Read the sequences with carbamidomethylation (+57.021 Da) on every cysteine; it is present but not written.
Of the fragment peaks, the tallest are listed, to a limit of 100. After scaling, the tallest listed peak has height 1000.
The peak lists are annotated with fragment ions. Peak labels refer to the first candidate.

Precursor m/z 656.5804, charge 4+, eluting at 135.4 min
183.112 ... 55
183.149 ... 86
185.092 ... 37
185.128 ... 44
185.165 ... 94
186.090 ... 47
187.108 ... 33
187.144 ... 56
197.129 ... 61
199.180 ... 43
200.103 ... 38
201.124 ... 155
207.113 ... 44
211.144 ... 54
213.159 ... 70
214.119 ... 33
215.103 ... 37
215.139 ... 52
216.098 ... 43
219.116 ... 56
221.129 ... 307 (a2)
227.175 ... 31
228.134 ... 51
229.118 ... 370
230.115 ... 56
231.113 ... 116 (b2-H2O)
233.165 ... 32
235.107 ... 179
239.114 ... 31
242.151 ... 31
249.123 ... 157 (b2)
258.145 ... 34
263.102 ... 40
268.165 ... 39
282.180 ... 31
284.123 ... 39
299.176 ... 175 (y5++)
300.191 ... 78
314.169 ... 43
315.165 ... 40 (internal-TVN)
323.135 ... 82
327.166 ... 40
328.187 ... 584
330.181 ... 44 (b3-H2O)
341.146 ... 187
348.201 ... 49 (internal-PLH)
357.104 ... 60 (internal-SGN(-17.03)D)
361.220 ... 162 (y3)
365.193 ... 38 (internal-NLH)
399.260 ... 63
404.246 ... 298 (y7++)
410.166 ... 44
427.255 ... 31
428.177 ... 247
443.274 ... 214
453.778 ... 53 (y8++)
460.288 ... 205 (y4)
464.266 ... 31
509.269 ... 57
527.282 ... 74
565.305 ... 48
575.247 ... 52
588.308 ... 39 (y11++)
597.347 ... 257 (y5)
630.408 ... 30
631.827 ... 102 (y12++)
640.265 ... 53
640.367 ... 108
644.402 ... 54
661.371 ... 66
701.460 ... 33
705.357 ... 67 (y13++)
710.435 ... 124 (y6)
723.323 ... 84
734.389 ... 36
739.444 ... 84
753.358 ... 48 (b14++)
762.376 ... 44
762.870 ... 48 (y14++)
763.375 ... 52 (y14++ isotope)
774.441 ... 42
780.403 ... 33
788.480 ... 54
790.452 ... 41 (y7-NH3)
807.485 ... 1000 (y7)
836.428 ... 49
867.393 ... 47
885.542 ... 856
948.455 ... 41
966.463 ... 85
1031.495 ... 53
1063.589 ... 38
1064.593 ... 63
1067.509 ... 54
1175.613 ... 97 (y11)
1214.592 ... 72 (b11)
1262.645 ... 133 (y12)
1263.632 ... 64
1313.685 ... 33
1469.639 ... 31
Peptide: FTVNLHTNTADFSGN(-17.03)DVPLHVSVR (70%)
Measured neutral mass: 2622.292 Da

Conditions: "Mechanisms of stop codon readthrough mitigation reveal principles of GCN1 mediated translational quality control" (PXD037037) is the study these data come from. Organisms in this study: Caenorhabditis elegans and Homo sapiens. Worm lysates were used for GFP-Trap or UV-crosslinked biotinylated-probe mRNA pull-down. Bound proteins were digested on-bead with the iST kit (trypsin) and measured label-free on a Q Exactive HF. The digest was prepared with trypsin. The instrument in this experiment was Q Exactive HF; ions were fragmented by HCD.